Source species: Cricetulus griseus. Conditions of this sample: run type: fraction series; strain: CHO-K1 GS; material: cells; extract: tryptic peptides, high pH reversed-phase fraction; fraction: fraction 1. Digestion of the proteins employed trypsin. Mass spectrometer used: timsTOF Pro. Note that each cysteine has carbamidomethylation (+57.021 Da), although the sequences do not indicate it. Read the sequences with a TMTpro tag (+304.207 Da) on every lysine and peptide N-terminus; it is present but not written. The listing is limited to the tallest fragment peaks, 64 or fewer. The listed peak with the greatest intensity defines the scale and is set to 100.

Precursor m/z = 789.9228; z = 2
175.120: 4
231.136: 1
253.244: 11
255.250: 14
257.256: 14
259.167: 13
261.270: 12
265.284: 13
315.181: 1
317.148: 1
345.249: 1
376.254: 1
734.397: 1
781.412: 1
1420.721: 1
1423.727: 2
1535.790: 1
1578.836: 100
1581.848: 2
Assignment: AASAEQQATIER
Probability: 90%
Formula: C59[13C]7H112N18[15N]2O24
Matched intensity: 55%
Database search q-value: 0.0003
Neutral mass: 1577.831 Da
Stretches of unproven order: A2-E5, Q6-E11
Assignments: y1 175.120 | b1 376.254 | b5 734.397 | p-NH3²⁺ 781.412 | p 1578.836